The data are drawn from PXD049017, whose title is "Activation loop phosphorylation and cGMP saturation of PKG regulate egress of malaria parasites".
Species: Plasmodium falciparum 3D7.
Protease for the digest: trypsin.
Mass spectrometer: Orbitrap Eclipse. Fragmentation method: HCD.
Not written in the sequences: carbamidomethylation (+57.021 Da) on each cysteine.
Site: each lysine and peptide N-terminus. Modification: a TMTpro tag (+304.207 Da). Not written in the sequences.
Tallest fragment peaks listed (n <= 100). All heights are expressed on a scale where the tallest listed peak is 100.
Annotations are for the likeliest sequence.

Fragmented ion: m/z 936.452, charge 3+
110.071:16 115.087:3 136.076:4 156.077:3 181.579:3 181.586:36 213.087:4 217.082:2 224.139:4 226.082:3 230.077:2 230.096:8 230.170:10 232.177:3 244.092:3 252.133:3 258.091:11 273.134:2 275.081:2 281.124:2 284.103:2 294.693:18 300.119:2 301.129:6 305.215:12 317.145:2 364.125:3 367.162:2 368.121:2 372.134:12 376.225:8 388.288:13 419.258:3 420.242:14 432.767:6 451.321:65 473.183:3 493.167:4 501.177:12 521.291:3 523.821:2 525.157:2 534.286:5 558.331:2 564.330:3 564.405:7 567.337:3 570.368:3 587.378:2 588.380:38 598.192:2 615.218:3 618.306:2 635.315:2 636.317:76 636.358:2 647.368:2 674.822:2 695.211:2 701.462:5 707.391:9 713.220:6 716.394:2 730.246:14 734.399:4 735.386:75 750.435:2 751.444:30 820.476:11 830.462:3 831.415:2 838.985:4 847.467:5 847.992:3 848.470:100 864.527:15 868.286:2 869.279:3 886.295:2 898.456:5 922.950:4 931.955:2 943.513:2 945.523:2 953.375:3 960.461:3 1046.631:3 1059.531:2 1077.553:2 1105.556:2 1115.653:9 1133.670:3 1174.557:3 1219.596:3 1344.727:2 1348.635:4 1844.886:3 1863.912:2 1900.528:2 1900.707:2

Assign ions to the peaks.
451.32: y1 +K, 564.41: y2 +I, 701.46: y3 +H, 864.53: y4 +Y, 432.77: y4(2+), 419.26: b1 +N, 534.29: b2 +D, 647.37: b3 +L, 716.39: b4-H3PO4, 831.42: b5-H3PO4, 960.46: b6-H3PO4, 1059.53: b7-H3PO4, 1174.56: b8-H3PO4, 110.07: imm H, 136.08: imm Y, 305.22: intact tag

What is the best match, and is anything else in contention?
NDLS[Phospho]DEVDNTNDINYHIK - fairly high, 95%; NDLSDEVDNT[Phospho]NDINYHIK - very low, 5%
Same sequence; the site is what is uncertain.

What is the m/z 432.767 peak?
At m/z 432.767 the ion is y4(2+), which denotes the last 4 residues (YHIK), charge 2+.